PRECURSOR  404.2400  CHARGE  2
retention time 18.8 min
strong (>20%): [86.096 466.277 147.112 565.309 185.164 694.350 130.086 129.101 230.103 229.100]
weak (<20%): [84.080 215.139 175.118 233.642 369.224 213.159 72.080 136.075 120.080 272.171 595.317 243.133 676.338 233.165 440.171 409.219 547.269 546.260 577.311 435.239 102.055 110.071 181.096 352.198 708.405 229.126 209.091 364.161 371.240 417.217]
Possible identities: {"VLEPPPR": "firm, 99%"}
Calculated monoisotopic mass: 806.4650 Da
Explained intensity: 48%
Bonds covered: 6 of 6
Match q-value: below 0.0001
Precursor neutral mass: 806.465 Da
Residues the ladder does not order: none
Peak annotations:
- Imm-V, 72.080
- Imm-L/I, 86.096
- Imm-E, 102.055
- y1, 175.118
- a2, 185.164
- b2, 213.159
- internal-LE-CO, 215.139
- y4^2, 233.642
- internal-LE, 243.133
- y2, 272.171
- y3-NH3, 352.198
- y3, 369.224
- y4, 466.277
- y5-H2O, 577.311
- y5, 595.317
- y6, 708.405

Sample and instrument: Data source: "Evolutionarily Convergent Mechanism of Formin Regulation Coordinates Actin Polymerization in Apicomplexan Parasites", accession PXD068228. In terms of species, the sample is from Toxoplasma gondii ME49. Experimental condition: strain: ME49; extract: in-gel tryptic digest. Proteins were cut into peptides with trypsin. Data acquired on Orbitrap Eclipse.